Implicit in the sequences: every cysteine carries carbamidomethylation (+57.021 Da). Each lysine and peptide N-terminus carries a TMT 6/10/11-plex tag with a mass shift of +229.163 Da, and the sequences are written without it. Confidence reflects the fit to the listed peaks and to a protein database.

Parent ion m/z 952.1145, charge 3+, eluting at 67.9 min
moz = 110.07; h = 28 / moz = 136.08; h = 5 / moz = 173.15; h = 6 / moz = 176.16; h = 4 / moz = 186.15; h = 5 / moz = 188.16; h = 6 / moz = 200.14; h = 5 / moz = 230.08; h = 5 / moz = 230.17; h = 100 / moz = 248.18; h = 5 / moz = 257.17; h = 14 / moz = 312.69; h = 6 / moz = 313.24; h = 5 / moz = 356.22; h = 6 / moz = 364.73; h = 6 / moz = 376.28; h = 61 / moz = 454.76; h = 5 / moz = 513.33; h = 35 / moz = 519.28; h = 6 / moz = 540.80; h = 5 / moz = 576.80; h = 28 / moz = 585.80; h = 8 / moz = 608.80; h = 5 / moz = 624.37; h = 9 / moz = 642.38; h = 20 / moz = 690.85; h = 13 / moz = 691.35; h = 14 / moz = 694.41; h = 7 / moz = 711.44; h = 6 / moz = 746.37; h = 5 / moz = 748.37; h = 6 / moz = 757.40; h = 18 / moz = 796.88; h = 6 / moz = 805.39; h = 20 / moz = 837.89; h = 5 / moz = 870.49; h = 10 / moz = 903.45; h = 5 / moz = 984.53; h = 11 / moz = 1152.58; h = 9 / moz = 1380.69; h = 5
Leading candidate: M[+15.9949]RLEQS[+79.9663]EDLDNDVNLDEHK
P(correct): 90%
Could also be: none found
PTMs: oxidation on M1 and phosphorylation on S6 | Mass error: -1.4 ppm | Bond coverage: 6 of 18 | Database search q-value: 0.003 | From protein: Uncharacterized protein (PF3D7_1453200, Q8IKU5) | Taxon: Plasmodium falciparum | Residues whose order the peaks leave open: M1-V13
Assigned peaks: 230.17 intact tag, 376.28 y1, 513.33 y2, 110.07 Imm-H, 642.38 y3, 757.40 y4, 257.17 y2++, 984.53 y6, 870.49 y5, 624.37 y3-H2O, 711.44 b4-CH4SO, 312.69 y3-H2O++, 230.08 DN internal, 608.80 b8-H3PO4++

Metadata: The origin of the sample is Plasmodium falciparum 3D7. The study examines the role of the calcium-dependent phosphatase PP7 in asexual blood-stage Plasmodium falciparum using a rapamycin-inducible DiCre gene disruption line. Schizonts from vehicle (DMSO) and rapamycin-treated PP7-HA:loxP parasites (five replicates each) were pooled into one TMT10plex set for phosphoproteomics, so each run mixes both conditions. Sample details: strain: 3D7 DiCre PP7-HA:loxP; material: schizonts (saponin-lysed parasite pellet); medium: RPMI 1640 with Albumax II in human erythrocytes; extract: SMOAC phosphopeptide enrichment, basic reversed-phase fractionation; tmt channels: vehicle (DMSO) vs rapamycin-induced PP7 disruption, 5 each; fraction: fraction 4. Proteins were cut into peptides with trypsin. Instrument and fragmentation method: Orbitrap Eclipse, HCD.